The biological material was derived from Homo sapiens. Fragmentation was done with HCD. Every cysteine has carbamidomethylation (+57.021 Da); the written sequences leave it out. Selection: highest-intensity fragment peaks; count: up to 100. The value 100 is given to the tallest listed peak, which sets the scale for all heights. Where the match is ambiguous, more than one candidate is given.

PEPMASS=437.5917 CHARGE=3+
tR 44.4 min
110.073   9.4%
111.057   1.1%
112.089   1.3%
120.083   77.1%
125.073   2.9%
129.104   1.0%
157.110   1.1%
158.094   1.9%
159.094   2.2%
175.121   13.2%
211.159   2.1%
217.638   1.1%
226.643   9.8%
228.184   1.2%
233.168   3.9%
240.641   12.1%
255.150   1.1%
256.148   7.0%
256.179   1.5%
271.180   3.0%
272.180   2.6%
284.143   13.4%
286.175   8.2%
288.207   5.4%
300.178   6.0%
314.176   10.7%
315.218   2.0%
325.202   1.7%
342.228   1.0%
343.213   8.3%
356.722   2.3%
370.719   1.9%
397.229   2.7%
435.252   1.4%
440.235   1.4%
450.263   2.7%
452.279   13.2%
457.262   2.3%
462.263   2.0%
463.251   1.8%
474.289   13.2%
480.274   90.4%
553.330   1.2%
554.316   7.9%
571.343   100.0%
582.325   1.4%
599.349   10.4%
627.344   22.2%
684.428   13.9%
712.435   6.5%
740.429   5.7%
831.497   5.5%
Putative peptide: RVSHFLPWIR
Conf.: high, 99%
Next best: none in contention
Formula: C63H95N19O12 | Precursor error: +9.5 ppm | Intensity explained: 92% | Bond coverage: 8 of 9 | From protein: Urokinase-type plasminogen activator (PLAU, P00749) | Order not fixed by the main ion series: R1-V2
Peak annotations: imm H = 110.073; imm R-NH3 = 112.089; imm F = 120.083; y1-H2O = 157.110; y1-NH3 = 158.094; imm W = 159.094; y1 = 175.121; a2 = 228.184; b4 2+ = 240.641; int(PW-CO) = 256.148; b2 = 256.179; y2-NH3 = 271.180; int(PW) = 284.143; y4 2+ = 286.175; y2 = 288.207; b5 2+ = 314.176; a3 = 315.218; b3-H2O = 325.202; b3 = 343.213; b6 2+ = 370.719; int(LPW) = 397.229; a4 = 452.279; y3-NH3 = 457.262; b4-H2O = 462.263; b4-NH3 = 463.251; y3 = 474.289; b4 = 480.274; y4-H2O = 553.330; y4-NH3 = 554.316; y4 = 571.343; a5 = 599.349; b5 = 627.344; y5 = 684.428; a6 = 712.435; b6 = 740.429; y6 = 831.497